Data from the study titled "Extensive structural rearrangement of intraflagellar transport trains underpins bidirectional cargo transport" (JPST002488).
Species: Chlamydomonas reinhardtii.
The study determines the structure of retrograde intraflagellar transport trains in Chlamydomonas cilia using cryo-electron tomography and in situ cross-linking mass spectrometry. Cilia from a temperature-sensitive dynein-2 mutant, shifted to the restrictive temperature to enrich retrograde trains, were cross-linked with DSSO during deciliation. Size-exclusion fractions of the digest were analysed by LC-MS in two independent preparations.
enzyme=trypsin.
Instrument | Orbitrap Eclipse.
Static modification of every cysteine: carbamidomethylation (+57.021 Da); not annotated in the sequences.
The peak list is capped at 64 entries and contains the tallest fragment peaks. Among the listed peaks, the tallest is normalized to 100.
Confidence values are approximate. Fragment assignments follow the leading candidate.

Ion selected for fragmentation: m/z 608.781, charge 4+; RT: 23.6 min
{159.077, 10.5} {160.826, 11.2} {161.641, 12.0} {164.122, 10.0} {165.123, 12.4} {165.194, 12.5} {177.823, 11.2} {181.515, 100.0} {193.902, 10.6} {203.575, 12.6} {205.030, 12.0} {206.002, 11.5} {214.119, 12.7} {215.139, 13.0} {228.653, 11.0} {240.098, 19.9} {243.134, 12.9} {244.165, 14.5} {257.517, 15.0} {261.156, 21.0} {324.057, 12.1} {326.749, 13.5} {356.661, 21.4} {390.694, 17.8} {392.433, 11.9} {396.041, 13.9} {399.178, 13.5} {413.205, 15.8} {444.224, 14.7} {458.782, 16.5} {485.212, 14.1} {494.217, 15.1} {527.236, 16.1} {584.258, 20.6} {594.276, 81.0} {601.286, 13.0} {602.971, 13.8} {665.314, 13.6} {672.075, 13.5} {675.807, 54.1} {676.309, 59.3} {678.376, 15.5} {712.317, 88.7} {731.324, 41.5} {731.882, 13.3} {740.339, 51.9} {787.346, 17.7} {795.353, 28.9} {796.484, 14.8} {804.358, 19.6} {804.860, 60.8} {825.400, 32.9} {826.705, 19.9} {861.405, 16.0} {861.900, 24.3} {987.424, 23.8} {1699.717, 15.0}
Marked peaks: 261.156 y2, 356.661 b6++, 399.178 b3, 413.205 b7++, 485.212 y8-H2O++, 494.217 y8++, 527.236 b4, 584.258 b5, 594.276 y10++, 675.807 y11++, 676.309 y11++ isotope, 712.317 b6, 731.324 y12-NH3++, 795.353 y13-H2O++, 804.358 y13++, 825.400 b7, 987.424 y8
Leading candidate: NHFQGQIEQYSIDYHSSHNK (0.90)
Formula: C106H150N32O35
Monoisotopic mass: 2431.0941 Da
Explained intensity: 44%
From protein: Uncharacterized protein (CHLRE_12g531800v5, A8IVW2)
Organism: Chlamydomonas reinhardtii
Stretches of unproven order: N1-F3, E8-Q9, S11-I12, D13-H18, N19-K20